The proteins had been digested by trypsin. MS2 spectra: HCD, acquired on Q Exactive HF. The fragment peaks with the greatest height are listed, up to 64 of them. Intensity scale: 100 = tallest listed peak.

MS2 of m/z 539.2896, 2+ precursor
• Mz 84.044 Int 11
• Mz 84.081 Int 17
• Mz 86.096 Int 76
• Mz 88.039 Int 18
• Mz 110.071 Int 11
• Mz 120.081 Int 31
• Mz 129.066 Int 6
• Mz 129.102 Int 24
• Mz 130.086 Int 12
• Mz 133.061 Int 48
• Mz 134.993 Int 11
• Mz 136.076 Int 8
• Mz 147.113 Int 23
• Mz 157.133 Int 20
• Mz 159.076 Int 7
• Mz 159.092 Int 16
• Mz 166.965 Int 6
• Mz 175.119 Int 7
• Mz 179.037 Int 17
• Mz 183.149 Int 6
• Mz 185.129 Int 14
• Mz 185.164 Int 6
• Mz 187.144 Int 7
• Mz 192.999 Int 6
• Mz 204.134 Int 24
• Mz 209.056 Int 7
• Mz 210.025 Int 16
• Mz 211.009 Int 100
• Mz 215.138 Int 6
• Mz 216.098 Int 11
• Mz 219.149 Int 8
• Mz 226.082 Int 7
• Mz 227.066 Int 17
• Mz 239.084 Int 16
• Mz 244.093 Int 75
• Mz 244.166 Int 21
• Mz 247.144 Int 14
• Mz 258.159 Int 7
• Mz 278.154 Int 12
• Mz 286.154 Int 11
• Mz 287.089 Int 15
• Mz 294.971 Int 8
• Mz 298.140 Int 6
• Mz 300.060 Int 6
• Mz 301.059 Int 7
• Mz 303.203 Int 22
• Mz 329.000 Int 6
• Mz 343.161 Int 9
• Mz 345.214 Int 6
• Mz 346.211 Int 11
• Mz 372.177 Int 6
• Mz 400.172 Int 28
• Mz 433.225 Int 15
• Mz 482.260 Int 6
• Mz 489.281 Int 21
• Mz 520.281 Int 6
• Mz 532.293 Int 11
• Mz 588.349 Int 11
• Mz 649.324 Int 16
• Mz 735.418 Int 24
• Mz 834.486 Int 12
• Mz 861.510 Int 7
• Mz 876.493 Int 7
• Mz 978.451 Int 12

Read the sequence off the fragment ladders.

Taking the precursor at m/z 539.2896 with its charge of 2+, we get a neutral mass of 1076.565 Da.

y ions read from the C-terminal end; the starting point is water plus a proton (19.018):
y1 147.113: +128.095 = K
y2 204.134: +57.021 = G
y3 303.203: +99.069 = V
y4 489.281: +186.078 = W
y5 588.349: +99.068 = V
y6 735.418: +147.069 = F
y7 834.486: +99.068 = V
Taking the last y ion from MH+ leaves 243.09 = possibly D + Q, or E + N, or G + W

b ions: N-terminus first, starting mass one proton (1.007):
b2 244.093: +243.086 = possibly D + Q, or E + N, or G + W
b3 343.161: +99.068 = V

Together the steps give <gap 243.086>VFVWVGK, with each open stretch written as its mass.

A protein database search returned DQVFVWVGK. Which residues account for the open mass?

243.086: DQ, 243.086 by calculation
The peptide's calculated mass is 1076.565 Da.

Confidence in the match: very high
Ions assigned:
- 84.044: Imm-Q-NH3
- 84.081: Imm-K-NH3
- 88.039: a1
- 120.081: Imm-F
- 129.102: y1-H2O
- 130.086: y1-NH3
- 147.113: y1
- 159.092: Imm-W
- 204.134: y2
- 216.098: a2
- 226.082: b2-H2O
- 227.066: b2-NH3
- 244.093: b2
- 303.203: y3
- 343.161: b3
- 346.211: internal VFV
- 433.225: internal FVW
- 489.281: y4
- 532.293: internal VFVW
- 588.349: y5
- 735.418: y6
- 834.486: y7